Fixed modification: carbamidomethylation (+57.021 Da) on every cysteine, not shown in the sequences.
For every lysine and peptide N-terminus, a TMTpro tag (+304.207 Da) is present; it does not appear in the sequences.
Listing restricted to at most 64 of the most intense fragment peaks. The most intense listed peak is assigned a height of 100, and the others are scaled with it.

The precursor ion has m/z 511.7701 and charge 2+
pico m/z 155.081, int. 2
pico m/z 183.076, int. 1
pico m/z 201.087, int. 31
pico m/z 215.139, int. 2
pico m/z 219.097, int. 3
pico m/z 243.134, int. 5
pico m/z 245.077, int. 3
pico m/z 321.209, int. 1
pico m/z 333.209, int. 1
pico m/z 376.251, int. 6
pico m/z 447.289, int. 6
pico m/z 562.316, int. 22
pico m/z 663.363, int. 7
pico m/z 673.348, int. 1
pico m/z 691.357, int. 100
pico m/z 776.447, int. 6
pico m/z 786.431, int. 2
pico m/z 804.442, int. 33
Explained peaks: y(2) +EA at 219.10; b(1) +A at 376.25; b(2) +A at 447.29; b(3) +D at 562.32; b(4) +E at 691.36; b(5) +L at 804.44; y(2)-18 at 201.09; b(4)-18 at 673.35; b(5)-18 at 786.43; a(4) at 663.36; a(5) at 776.45; EL-28 internal at 215.14; EL internal at 243.13; DE internal at 245.08
Potential peptides:
1) AADELEA | 98%
Calculated mass: 1021.5252 Da
Mass error: +0.4 ppm
Bond coverage: 5 of 6
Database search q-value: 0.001
Protein match: Rab-like protein 6 (Rabl6, Q5U3K5)
Taxon: Mus musculus
Neutral mass: 1021.526 Da
Cleavage: one end was not made by the enzyme
Order taken from the database: E6-A7

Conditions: Organism(s): Mus musculus. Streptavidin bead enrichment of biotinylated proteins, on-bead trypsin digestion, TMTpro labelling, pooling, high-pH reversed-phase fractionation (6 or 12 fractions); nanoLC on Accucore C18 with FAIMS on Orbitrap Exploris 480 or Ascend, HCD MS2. Sample details: extract: streptavidin-enriched biotinylated proteins; fraction: fraction 1. The enzyme used for digestion was trypsin. Fragment ions were generated by HCD.